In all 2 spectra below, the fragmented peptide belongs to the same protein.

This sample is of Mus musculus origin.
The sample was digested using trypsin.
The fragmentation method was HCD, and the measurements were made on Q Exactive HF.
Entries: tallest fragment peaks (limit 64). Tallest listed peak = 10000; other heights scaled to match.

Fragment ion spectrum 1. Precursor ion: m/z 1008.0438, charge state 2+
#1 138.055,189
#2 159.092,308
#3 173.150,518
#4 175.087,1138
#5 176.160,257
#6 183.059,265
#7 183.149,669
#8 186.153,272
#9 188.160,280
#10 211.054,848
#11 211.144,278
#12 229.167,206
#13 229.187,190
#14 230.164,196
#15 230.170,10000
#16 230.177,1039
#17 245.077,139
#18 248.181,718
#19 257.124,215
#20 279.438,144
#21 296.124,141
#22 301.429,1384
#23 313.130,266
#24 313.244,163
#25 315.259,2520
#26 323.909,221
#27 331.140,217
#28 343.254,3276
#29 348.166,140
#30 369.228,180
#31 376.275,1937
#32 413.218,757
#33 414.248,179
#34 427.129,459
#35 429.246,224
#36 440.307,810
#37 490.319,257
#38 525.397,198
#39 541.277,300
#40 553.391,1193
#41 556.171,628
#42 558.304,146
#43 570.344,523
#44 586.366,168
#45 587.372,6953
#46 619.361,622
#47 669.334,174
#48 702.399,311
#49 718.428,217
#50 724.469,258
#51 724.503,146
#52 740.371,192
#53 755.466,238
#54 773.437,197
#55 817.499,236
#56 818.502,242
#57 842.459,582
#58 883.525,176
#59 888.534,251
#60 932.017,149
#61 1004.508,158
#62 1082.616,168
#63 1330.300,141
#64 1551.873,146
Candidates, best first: {"(+229.16)-LPLW(+15.99)QQAC(+57.02)ADPNK(+229.16)": 0.90}
Peak assignments: Imm-W (159.092); int. PL-CO (183.149); int. PL (211.144); tag ion (230.170); int. QQ (257.124); a(1) (315.259); int. W(+15.99)Q (331.140); b(1) (343.254); y(1) (376.275); int. PLW(+15.99) (413.218); b(2) (440.307); y(2) (490.319); a(3) (525.397); int. PLW(+15.99)Q (541.277); b(3) (553.391); y(3)-NH3 (570.344); y(3) (587.372); int. PLW(+15.99)QQ (669.334); y(4) (702.399); int. PLW(+15.99)QQA (740.371); b(4) (755.466); y(5) (773.437); b(5) (883.525); y(7) (1004.508); b(7) (1082.616)

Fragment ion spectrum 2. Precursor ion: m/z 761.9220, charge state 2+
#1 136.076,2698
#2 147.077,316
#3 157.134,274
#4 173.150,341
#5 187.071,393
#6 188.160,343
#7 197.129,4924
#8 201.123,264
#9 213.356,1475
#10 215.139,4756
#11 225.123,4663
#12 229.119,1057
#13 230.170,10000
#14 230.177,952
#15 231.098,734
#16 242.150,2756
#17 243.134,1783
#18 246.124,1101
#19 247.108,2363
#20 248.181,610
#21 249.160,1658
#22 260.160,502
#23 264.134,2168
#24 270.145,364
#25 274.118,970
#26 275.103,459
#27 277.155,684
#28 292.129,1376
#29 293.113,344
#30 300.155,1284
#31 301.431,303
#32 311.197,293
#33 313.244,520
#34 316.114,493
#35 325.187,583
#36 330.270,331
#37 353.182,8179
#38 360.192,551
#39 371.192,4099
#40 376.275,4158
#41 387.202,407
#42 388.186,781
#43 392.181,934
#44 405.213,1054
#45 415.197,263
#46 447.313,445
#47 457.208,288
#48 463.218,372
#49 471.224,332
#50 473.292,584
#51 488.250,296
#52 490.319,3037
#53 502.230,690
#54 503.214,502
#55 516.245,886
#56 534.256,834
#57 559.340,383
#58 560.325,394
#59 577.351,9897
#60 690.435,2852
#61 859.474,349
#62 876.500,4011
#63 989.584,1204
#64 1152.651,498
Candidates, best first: {"ELQYIDAISNK(+229.16)": 0.99}
Peak assignments: Imm-Y (136.076); int. DA (187.071); int. IS (201.123); a(2) (215.139); b(2)-H2O (225.123); int. ID (229.119); tag ion (230.170); int. LQ (242.150); b(2) (243.134); int. YI-CO (249.160); int. QY-CO (264.134); int. YI (277.155); int. QY (292.129); int. IDA (300.155); b(3)-H2O (353.182); b(3) (371.192); y(1) (376.275); int. YID (392.181); int. LQY (405.213); int. YIDA (463.218); y(2)-NH3 (473.292); y(2) (490.319); b(4)-H2O (516.245); b(4) (534.256); y(3)-H2O (559.340); y(3)-NH3 (560.325); y(3) (577.351); y(4) (690.435); y(6)-NH3 (859.474); y(6) (876.500); y(7) (989.584); y(8) (1152.651)

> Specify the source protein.
BAR/IMD domain-containing adapter protein 2 (Baiap2, Q8BKX1).

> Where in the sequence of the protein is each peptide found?
ELQYIDAISNK (161-171), LPLWQQACADPNK (223-235).

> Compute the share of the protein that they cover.
The coverage comes to 24 of 535 residues, or 4%.